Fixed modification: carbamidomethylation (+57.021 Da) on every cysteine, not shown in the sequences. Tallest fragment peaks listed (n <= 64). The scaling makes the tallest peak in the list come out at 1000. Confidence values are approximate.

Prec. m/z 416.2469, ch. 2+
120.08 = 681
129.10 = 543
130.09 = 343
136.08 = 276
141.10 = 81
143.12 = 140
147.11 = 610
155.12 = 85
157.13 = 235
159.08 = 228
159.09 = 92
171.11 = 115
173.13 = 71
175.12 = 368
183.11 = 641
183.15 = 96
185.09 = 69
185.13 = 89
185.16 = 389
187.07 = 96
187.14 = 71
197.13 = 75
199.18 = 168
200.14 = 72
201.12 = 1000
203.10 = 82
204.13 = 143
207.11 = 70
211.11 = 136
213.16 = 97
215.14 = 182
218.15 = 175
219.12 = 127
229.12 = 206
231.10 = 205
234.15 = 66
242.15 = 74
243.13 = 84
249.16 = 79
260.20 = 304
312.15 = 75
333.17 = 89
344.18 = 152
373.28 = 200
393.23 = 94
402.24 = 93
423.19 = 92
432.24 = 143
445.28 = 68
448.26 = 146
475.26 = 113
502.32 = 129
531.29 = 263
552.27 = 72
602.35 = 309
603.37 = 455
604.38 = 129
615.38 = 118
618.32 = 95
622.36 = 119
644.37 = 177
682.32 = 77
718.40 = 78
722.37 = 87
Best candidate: EVTELIK
How sure: high
Formula: C37H66N8O13
Error: +5.2 ppm
Intensity explained: 35%
Cleavages seen: 5 of 6
Precursor neutral mass: 830.479 Da
Stretches of unproven order: E1-V2
Peak identities:
* 129.10 = y1-H2O+
* 130.09 = y1-NH3+
* 147.11 = y1+
* 201.12 = a2+
* 211.11 = b2-H2O+
* 229.12 = b2+
* 260.20 = y2+
* 312.15 = b3-H2O+
* 344.18 = TEL internal
* 373.28 = y3+
* 502.32 = y4+
* 603.37 = y5+

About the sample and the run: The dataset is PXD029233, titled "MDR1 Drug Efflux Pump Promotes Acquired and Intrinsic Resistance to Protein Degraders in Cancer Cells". The sample was taken from Homo sapiens. The sample: strain: SUM159; material: cancer cells; resistance: MZ1-resistant; extract: total proteome. The sample was digested using trypsin. MS2 fragmentation method: HCD.